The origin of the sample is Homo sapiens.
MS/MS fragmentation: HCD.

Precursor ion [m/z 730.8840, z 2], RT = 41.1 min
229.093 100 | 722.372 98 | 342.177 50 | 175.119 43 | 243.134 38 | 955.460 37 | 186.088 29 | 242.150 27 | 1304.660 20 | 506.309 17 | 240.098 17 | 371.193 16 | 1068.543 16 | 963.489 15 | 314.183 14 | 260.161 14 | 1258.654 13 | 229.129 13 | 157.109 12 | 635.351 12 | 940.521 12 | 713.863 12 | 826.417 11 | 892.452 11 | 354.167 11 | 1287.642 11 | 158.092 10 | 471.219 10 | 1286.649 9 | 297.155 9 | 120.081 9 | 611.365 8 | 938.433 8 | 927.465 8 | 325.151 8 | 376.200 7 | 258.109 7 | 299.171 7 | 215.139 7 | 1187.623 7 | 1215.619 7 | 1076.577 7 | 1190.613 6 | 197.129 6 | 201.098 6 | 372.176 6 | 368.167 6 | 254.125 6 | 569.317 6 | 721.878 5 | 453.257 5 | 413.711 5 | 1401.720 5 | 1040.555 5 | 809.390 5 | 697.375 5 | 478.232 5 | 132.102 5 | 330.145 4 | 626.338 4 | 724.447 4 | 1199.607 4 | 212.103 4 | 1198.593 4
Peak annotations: 120.08 F immonium, 157.11 y1-H2O, 158.09 y1-NH3, 175.12 y1, 201.10 int(NN-CO), 215.14 int(EL-CO), 229.09 int(NN), 229.13 y2-NH3, 240.10 int(GAE-H2O), 242.15 int(LAG), 243.13 int(EL), 254.13 b2-NH3, 258.11 int(GAE), 299.17 int(NLA), 342.18 int(NNL), 354.17 int(EEL-H2O), 368.17 b3-NH3, 372.18 int(EEL), 376.20 y3-NH3, 413.71 b8^2+, 478.23 b9^2+, 506.31 y4, 569.32 b5, 626.34 b6, 635.35 y5, 697.38 b7, 721.88 precursor-H2O^2+, 722.37 precursor-NH3^2+, 809.39 b8-NH3, 826.42 b8, 892.45 y8, 927.47 a9, 938.43 b9-NH3, 955.46 b9, 963.49 y9, 1040.56 a10, 1068.54 b10, 1076.58 y10, 1187.62 a11, 1190.61 y11, 1198.59 b11-NH3, 1199.61 b11-NH3 iso1, 1215.62 b11, 1258.65 a12, 1286.65 b12, 1287.64 y12-NH3, 1304.66 y12
Proposed peptide: RNNLAGAEELFAR
Est. probability: 0.99
Theoretical neutral mass: 1459.7532 Da
Precursor error: +0.2 ppm
Share of listed intensity explained: 82%
Cleavages seen: 12 of 12
Source protein: Clathrin heavy chain 1 (CLTC, Q00610)
Protein positions: 354-366
Taxon: Homo sapiens
Residues the ladder does not order: none